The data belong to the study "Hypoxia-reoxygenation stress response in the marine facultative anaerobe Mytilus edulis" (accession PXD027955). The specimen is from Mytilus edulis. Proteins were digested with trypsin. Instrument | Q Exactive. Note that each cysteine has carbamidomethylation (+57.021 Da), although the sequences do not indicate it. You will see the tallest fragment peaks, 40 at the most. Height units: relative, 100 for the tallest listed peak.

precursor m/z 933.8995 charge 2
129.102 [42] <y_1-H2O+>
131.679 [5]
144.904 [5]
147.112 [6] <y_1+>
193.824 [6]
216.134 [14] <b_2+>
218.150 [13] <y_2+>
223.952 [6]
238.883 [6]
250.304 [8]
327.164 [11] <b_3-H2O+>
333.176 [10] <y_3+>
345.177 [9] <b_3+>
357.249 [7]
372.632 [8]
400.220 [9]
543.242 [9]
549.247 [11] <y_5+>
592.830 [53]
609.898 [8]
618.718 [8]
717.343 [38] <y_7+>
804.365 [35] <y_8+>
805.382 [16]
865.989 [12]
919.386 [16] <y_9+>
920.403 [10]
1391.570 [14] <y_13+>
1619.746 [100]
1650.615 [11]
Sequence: SKEMEDEVDSPATDDAK, almost certain
Mods: none
Formula: C74H119N19O35S
Calculated mass: 1865.7837 Da
Explained intensity: 43%
Backbone bonds with an ion: 10 of 16
Order not shown by the fragments: S1-K2, E5-V8, P11-A12, T13-D14